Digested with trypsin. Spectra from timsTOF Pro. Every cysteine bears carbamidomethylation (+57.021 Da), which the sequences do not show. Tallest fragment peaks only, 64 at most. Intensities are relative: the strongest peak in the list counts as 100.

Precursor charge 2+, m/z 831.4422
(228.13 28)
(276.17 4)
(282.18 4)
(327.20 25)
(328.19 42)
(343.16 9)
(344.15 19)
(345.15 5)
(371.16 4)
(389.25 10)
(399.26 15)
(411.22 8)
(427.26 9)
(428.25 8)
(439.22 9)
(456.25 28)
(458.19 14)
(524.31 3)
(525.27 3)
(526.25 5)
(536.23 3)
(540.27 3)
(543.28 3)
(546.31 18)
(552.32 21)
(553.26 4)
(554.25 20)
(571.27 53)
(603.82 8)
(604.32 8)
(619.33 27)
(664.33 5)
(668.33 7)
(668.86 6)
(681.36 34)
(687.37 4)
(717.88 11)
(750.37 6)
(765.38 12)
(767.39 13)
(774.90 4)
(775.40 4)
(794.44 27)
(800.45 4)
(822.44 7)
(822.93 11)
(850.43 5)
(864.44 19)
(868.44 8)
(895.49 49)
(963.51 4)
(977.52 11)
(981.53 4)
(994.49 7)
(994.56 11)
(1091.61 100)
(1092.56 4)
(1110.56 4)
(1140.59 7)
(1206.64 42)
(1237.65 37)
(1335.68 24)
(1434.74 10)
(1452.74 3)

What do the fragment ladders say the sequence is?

The 2+ precursor at m/z 831.4422 corresponds to a neutral mass of 1660.870 Da.

y series, read from the C-terminus, beginning at water plus a proton (19.018):
y2 276.17: +257.15 = maybe E + K, or R + T; order not shown
y3 389.25: +113.08 = L/I
y4 552.32: +163.07 = Y
y5 681.36: +129.04 = E
y6 794.44: +113.08 = L/I
y7 895.49: +101.05 = T
y8 994.56: +99.07 = V
y9 1091.61: +97.05 = P
y10 1206.64: +115.03 = D
y11 1335.68: +129.04 = E
y12 1434.74: +99.06 = V
From the final y ion to the whole peptide (MH+): 227.14 = maybe A + R, or L/I + N, or Q + V; order not shown

b series | from N-terminus | start H+ (1.007):
b2 228.13: +227.12 = maybe A + R, or L/I + N, or Q + V; order not shown
b3 327.20: +99.07 = V
b4 456.25: +129.05 = E
b5 571.27: +115.02 = D
b6 668.33: +97.06 = P
b7 767.39: +99.06 = V
b8 868.44: +101.05 = T
b9 981.53: +113.09 = L/I
b10 1110.56: +129.03 = E

These singly charged ions give only part of the sequence: [227.12]VEDPVTLEYL[257.15]. Any L could be I.

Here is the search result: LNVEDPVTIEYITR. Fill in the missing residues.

LN accounts for the 227.12 gap (calc. 227.127).
TR accounts for the 257.15 gap (calc. 257.149).
Calculated mass 1660.867 Da; observed 1660.870 Da.

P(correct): 0.99
Assignments:
* 276.17 = y2
* 389.25 = y3
* 552.32 = y4
* 681.36 = y5
* 794.44 = y6
* 895.49 = y7
* 994.56 = y8
* 1091.61 = y9
* 546.31 = y9(2+)
* 1206.64 = y10
* 603.82 = y10(2+)
* 1335.68 = y11
* 1434.74 = y12
* 717.88 = y12(2+)
* 774.90 = y13(2+)
* 228.13 = b2
* 327.20 = b3
* 456.25 = b4
* 571.27 = b5
* 668.33 = b6
* 767.39 = b7
* 868.44 = b8
* 981.53 = b9
* 1110.56 = b10
* 664.33 = y5-17
* 439.22 = b4-17
* 553.26 = b5-18
* 554.25 = b5-17
* 750.37 = b7-17
* 850.43 = b8-18
* 963.51 = b9-18
* 1092.56 = b10-18
* 428.25 = a4
* 543.28 = a5
* 822.44 = p-18(2+)
* 822.93 = p-17(2+)
* 343.16 = NVE internal
* 344.15 = VED internal
* 458.19 = NVED internal
* 604.32 = y10(2+) iso1
* 775.40 = y13(2+) iso1